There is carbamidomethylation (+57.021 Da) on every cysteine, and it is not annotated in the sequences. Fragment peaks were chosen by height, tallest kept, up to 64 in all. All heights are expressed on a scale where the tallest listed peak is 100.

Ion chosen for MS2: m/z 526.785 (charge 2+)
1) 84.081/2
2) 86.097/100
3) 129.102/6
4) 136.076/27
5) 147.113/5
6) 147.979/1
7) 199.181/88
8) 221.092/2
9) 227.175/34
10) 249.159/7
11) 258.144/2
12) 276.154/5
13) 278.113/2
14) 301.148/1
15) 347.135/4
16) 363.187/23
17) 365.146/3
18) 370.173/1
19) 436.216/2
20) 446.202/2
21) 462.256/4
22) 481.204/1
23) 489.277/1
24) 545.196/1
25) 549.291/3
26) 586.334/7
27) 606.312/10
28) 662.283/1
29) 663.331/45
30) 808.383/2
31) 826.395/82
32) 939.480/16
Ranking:
1) ILYGGSVSEK (0.99)
PTMs: none | Elemental formula: C47H77N11O16 | Share of listed intensity explained: 94% | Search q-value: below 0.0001 | Source protein: Triosephosphate isomerase (BJF96_g1677, A0A2J8EY50) | Residues: 205-214 | Protein's organism: Verticillium dahliae | Residues the ladder does not order: none
Fragment ions:
ion	m/z
Imm-L/I	86.097
a2	199.181
y8	826.395
y7	663.331
b2	227.175
Imm-Y	136.076
y3	363.187
y9	939.480
y6	606.312
y1-H2O	129.102
y2	276.154
y1	147.113
y4	462.256
y5	549.291
int(YGGS)	365.146
Imm-K-NH3	84.081
y8-H2O	808.383
int(YG)	221.092
int(YGG)	278.113
y2-H2O	258.144
int(GGSV)	301.148

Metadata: The sample was obtained from Verticillium dahliae JR2. The sample: strain: JR2; material: mycelium; medium: potato dextrose medium; time: 72 h growth; extract: GFP-Trap affinity pull-down. Proteins were proteolysed with trypsin. Data were collected on Q Exactive HF. Note that fragments of known charge are reported as if singly charged.